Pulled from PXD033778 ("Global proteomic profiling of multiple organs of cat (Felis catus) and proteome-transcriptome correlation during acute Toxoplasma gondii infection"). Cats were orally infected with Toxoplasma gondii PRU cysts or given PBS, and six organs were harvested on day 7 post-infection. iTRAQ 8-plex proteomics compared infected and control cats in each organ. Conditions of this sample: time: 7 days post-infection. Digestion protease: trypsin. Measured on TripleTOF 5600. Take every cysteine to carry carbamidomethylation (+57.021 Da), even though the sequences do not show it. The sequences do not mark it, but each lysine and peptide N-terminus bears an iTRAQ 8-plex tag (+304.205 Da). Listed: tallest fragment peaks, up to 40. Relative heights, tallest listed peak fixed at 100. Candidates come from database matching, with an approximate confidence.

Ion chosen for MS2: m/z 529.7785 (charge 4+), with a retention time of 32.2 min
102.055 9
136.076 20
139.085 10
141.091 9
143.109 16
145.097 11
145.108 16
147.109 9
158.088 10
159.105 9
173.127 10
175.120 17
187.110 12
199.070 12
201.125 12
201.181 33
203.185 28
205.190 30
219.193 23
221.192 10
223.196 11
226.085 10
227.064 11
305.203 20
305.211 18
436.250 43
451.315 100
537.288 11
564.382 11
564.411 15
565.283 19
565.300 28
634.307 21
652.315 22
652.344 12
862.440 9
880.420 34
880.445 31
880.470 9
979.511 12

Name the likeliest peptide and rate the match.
{"MESLDVNQDSELK": "99%"}

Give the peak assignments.
y1 +K (451.315); y2 +L (564.411); b1 +M (436.250); b2 +E (565.300); b3 +S (652.315); b5 +LD (880.445); b6 +V (979.511); b3-H2O (634.307); b5-H2O (862.440); imm E (102.055); cleaved tag (305.211)